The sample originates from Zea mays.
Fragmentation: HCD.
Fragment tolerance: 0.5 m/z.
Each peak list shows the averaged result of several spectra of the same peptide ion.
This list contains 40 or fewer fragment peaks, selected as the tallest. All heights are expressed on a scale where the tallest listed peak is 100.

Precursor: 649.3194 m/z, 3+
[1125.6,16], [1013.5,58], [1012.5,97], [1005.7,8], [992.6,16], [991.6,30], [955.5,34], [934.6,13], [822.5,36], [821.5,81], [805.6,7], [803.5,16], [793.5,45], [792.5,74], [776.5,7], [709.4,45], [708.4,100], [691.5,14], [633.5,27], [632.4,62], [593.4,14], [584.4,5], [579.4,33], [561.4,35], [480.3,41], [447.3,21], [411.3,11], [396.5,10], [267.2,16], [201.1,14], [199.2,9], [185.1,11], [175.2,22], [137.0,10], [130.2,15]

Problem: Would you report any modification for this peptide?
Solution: Yes. Reportable: carbamidomethylation on C11.

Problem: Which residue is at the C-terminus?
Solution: Residue: arginine (R).

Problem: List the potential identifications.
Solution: HENVVELLGYC[Carbamidomethyl]ADGTLR
Est. probability: 0.99

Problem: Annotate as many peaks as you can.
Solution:
* 175.2 = y1
* 267.2 = b2
* 411.3 = b7^2
* 480.3 = b4
* 561.4 = y5
* 579.4 = b5
* 632.4 = y6
* 633.5 = y6 isotope
* 708.4 = b6
* 709.4 = b6 isotope
* 792.5 = y7
* 793.5 = y7 isotope
* 803.5 = b7-H2O
* 821.5 = b7
* 822.5 = b7 isotope
* 934.6 = b8
* 955.5 = y8
* 991.6 = b9
* 992.6 = b9 isotope
* 1012.5 = y9
* 1013.5 = y9 isotope
* 1125.6 = y10

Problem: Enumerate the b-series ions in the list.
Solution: b2, b4, b5, b6, b7, b8 and b9.

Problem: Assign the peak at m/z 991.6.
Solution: m/z 991.6, ion b9, the first 9 residues (HENVVELLG), charge 1+.

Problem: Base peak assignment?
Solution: m/z 708.4 represents b6, namely the first 6 residues (HENVVE), charge 1+.